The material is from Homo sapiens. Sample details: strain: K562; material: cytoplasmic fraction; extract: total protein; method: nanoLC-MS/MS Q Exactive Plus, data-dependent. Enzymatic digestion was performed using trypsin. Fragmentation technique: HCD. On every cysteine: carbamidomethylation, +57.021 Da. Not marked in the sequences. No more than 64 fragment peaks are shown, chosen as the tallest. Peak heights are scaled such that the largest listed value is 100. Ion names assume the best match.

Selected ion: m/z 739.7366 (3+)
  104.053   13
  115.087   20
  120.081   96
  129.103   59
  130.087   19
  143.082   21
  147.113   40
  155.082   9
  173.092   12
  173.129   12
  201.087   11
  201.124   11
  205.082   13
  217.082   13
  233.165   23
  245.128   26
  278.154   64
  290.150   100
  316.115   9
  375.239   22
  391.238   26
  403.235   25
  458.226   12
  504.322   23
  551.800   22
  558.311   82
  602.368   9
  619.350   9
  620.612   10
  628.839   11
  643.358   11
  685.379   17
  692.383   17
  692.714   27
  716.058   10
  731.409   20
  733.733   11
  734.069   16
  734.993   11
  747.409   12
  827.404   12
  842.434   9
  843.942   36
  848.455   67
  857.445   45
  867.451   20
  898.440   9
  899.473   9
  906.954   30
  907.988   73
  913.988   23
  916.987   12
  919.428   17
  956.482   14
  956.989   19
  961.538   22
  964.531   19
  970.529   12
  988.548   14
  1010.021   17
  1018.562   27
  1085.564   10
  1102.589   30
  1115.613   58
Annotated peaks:
ion	m/z
y1	147.113
y2	278.154
y3	391.238
y4	504.322
y5	619.350
y6	747.409
y7	848.455
y8	961.538
y9	1018.562
y10	1115.613
y10++	558.311
y15++	843.942
y16++	907.988
y17++	964.531
y17+++	643.358
y18+++	692.383
y19+++	716.058
b2	143.082
b3	290.150
b4	403.235
b6	602.368
b7	731.409
b9	988.548
b10	1102.589
b10++	551.800
b12++	628.839
b13++	685.379
b16++	857.445
b17++	913.988
b18++	970.529
y1-H2O	129.103
y1-NH3	130.087
y16-NH3++	899.473
b10-NH3	1085.564
a2	115.087
a4	375.239
p-H2O+++	733.733
p-NH3+++	734.069
int PG	155.082
int AE-CO	173.092
int AE	201.087
int AEKE	458.226
Imm-M	104.053
Imm-F	120.081
y18+++ M+1	692.714
Call: AAFIKAEKENPGLTQDIIMK
Match confidence: 99%
PTMs: none
Formula: C99H165N25O30S
Precursor mass error: +0.2 ppm
Share of listed intensity explained: 82%
Backbone bonds with an ion: 18 of 19
From protein: Programmed cell death protein 10 (PDCD10, Q9BUL8)
Location: 46-65
Observed mass: 2216.188 Da
Order not fixed by the main ion series: K8-E9